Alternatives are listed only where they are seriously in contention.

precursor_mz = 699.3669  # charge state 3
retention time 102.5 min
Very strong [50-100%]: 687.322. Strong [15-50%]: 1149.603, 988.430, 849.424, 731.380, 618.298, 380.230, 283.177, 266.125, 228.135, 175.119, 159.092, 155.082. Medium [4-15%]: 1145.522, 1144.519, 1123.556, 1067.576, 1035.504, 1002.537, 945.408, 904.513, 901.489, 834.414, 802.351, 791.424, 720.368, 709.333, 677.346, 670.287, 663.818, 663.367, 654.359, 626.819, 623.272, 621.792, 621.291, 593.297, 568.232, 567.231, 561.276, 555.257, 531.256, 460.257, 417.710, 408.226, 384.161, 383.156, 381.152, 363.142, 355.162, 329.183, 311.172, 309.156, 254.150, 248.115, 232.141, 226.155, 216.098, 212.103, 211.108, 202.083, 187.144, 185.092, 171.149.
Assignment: VQEKPDHLFTGLIGGTNNR, confident, 99%
PTMs: none
Formula: C91H146N28O29
Theoretical neutral mass: 2095.0811 Da
Share of listed intensity explained: 24%
Residues the ladder does not order: V1-Q2, E3-H7, G15-N18
Interpreted peaks: 175.119 = y1; 211.108 = b2-NH3; 216.098 = GGT internal; 228.135 = b2; 329.183 = a3; 417.710 = b7(2+); 561.276 = y5; 618.298 = y6; 626.819 = b11(2+); 731.380 = y7; 834.414 = b7; 901.489 = y9; 1002.537 = y10; 1149.603 = y11

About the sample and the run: enzyme=trypsin. Acquisition: HCD on Q Exactive HF.